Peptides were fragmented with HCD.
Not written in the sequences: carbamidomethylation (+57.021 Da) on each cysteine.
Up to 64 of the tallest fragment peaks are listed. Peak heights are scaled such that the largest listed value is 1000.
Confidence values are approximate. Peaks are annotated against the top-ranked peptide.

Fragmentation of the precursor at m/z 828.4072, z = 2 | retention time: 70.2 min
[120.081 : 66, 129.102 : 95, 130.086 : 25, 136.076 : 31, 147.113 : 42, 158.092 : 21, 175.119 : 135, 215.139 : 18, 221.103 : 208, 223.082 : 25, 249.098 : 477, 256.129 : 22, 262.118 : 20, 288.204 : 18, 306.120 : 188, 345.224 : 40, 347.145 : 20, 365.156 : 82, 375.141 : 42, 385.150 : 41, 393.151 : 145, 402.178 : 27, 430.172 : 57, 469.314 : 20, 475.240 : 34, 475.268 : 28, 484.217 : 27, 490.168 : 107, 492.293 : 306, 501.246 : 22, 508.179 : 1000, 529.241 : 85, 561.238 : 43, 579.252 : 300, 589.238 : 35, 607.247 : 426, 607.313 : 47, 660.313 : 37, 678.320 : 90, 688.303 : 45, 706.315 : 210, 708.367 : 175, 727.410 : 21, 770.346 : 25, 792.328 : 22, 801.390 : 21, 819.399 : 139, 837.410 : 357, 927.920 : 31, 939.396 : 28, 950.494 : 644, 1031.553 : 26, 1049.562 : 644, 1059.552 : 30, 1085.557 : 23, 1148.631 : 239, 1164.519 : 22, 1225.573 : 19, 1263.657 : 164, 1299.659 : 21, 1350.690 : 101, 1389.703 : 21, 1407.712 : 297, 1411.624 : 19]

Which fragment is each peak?
y(1)+ at 175.119, y(2)+ at 288.204, y(3)+ at 345.224, y(4)+ at 492.293, y(6)+ at 708.367, y(7)+ at 837.410, y(8)+ at 950.494, y(9)+ at 1049.562, y(10)+ at 1148.631, y(11)+ at 1263.657, y(12)+ at 1350.690, y(13)+ at 1407.712, b(2)+ at 249.098, b(3)+ at 306.120, b(4)+ at 393.151, b(5)+ at 508.179, b(6)+ at 607.247, b(7)+ at 706.315, b(8)+ at 819.399, b(11)+ at 1164.519, y(1)-NH3+ at 158.092, y(4)-NH3+ at 475.268, y(9)-H2O+ at 1031.553, y(13)-H2O+ at 1389.703, b(4)-H2O+ at 375.141, b(5)-H2O+ at 490.168, b(6)-H2O+ at 589.238, b(7)-H2O+ at 688.303, b(8)-H2O+ at 801.390, a(2)+ at 221.103, a(4)+ at 365.156, a(6)+ at 579.252, a(7)+ at 678.320, immonium F at 120.081

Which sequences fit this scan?
(pyro)-QHGSDVVIETDFGLR (prob. 99%)